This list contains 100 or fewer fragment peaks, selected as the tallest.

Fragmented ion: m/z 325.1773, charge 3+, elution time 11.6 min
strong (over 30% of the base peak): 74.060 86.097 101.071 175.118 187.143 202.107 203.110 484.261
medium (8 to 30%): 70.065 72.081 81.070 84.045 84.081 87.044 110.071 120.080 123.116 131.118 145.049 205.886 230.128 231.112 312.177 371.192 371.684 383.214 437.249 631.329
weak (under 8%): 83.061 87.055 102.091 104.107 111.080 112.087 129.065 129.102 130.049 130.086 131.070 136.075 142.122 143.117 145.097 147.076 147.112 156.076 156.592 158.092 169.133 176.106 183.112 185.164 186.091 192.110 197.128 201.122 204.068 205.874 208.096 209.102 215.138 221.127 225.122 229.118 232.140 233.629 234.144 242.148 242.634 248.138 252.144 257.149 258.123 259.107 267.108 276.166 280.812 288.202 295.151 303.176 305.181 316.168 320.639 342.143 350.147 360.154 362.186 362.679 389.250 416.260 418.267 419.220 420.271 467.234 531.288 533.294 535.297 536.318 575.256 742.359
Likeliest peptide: TLQFTAHR
Conf.: 99%
Mods: none | Molecular formula: C43H68N14O12 | Calculated mass: 972.5141 Da | Error: -4.1 ppm | Share of listed intensity explained: 57% | Protein: ADP-ribosylation factor GTPase-activating protein 1 (Arfgap1, Q9EPJ9) | Neutral mass: 972.510 Da
Peak annotations:
175.118: y1
312.177: y2
156.592: y2^2+
383.214: y3
192.110: y3^2+
484.261: y4
242.634: y4^2+
631.329: y5
316.168: y5^2+
215.138: b2
158.092: y1-NH3
295.151: y2-NH3
467.234: y4-NH3
233.629: y4-H2O^2+
742.359: y6-NH3
371.192: y6-H2O^2+
371.684: y6-NH3^2+
197.128: b2-H2O
74.060: a1
187.143: a2
209.102: internal AH
242.148: internal LQ
84.045: Imm-Q-NH3
86.097: Imm-L/I
101.071: Imm-Q
110.071: Imm-H
112.087: Imm-R-NH3
120.080: Imm-F

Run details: The sample under study is from Mus musculus. For digestion, trypsin was used. Peptides were fragmented with HCD and the spectra were recorded on Q Exactive.